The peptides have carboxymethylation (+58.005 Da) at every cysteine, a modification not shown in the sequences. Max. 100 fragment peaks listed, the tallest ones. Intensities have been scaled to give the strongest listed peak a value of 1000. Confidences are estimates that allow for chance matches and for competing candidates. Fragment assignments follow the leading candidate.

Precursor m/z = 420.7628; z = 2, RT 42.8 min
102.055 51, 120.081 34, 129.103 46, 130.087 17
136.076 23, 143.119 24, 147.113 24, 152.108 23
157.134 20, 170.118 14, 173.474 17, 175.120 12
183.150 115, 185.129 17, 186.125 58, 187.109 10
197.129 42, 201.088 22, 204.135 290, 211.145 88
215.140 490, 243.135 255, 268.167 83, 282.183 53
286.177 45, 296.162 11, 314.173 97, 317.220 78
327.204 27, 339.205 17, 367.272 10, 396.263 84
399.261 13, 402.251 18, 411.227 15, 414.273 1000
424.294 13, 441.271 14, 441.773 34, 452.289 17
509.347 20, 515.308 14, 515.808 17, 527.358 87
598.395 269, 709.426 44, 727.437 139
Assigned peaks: 147.113 (y1+ +K) | 204.135 (y2+ +G) | 317.220 (y3+ +L) | 414.273 (y4+ +P) | 527.358 (y5+ +L) | 598.395 (y6+ +A) | 727.437 (y7+ +E) | 243.135 (b2+ +LE) | 314.173 (b3+ +A) | 129.103 (y1-H2O+) | 130.087 (y1-NH3+) | 186.125 (y2-H2O+) | 187.109 (y2-NH3+) | 396.263 (y4-H2O+) | 709.426 (y7-H2O+) | 296.162 (b3-H2O+) | 215.140 (a2+) | 286.177 (a3+) | 157.134 (internal AL-CO) | 183.150 (internal LP-CO) | 185.129 (internal AL) | 201.088 (internal EA) | 211.145 (internal LP) | 268.167 (internal PLG) | 282.183 (internal ALP) | 411.227 (internal EALP) | 102.055 (immonium E)
Putative peptide: LEALPLGK - 0.99
Mods: none | Elemental formula: C39H69N9O11 | Theoretical neutral mass: 839.5117 Da | Error: -0.7 ppm | Bonds covered: 7 of 7 | Precursor neutral mass: 839.511 Da

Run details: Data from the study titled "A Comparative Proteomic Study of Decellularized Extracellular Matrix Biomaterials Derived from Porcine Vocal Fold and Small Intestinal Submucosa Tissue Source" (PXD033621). The origin of the sample is Sus scrofa. Sample details: material: vocal fold; treatment: decellularized. Peptides were produced with trypsin as the protease. The experiment used Orbitrap Fusion as its mass spectrometer.